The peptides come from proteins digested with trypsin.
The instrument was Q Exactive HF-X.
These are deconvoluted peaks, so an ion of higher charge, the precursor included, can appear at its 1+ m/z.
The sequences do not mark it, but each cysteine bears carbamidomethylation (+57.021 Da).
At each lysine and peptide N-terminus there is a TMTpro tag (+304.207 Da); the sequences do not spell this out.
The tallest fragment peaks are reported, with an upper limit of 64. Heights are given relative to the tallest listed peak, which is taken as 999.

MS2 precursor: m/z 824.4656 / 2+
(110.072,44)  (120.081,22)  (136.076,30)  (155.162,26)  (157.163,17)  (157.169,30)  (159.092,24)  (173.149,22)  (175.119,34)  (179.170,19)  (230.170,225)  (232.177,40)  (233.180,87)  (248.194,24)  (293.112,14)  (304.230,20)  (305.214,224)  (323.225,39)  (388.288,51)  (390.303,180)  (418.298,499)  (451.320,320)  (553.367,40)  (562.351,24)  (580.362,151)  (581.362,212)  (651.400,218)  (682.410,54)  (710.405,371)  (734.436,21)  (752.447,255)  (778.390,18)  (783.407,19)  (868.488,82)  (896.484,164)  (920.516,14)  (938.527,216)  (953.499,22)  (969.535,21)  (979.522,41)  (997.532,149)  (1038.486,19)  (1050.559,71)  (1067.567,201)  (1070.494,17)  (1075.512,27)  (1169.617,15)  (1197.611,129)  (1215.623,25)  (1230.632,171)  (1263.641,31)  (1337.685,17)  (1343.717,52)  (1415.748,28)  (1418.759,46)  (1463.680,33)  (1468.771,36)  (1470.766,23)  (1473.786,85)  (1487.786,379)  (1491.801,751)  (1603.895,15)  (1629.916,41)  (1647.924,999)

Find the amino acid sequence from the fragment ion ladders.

For precursor m/z 824.4656 and charge 2+: neutral mass 1646.917 Da.

Reading from the C-terminal end, the y series starts at water plus a proton (19.018):
y1 451.320: +432.302 = K(+304.21)
y2 580.362: +129.042 = E
y3 651.400: +71.038 = A
y4 752.447: +101.047 = T
y5 938.527: +186.080 = W
y6 1067.567: +129.040 = E
y7 1230.632: +163.065 = Y
From the final y ion to the whole peptide (MH+): 417.29 = L/I with the terminal +304.21

We read the b series from the N-terminus, starting from a proton (1.007):
b1 418.298: +417.291 = L/I with the terminal +304.21
b2 581.362: +163.064 = Y
b3 710.405: +129.043 = E
b4 896.484: +186.079 = W
b5 997.532: +101.048 = T
b7 1197.611: +200.079 = a mass that would fit A + E
From: last b ion; to: whole peptide (MH+ - H2O); difference: 432.30 = K(+304.21)

Answer: the peptide is LYEWTAEK, with calculated mass 1646.917 Da. The mass differences alone cannot distinguish L from I.

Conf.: very strong, 99%
Fragment assignments: y1 (451.320), y2 (580.362), y3 (651.400), y4 (752.447), y5 (938.527), y6 (1067.567), y7 (1230.632), b1 (418.298), b2 (581.362), b3 (710.405), b4 (896.484), b5 (997.532), b7 (1197.611), y2-H2O (562.351), y4-H2O (734.436), y5-H2O (920.516), b5-H2O (979.522), b6-H2O (1050.559), a1 (390.303), a2 (553.367), a3 (682.410), a4 (868.488), a5 (969.535), a7 (1169.617), parent (1647.924), int YE (293.112), Imm-Y (136.076), Imm-W (159.092), tag ion (305.214)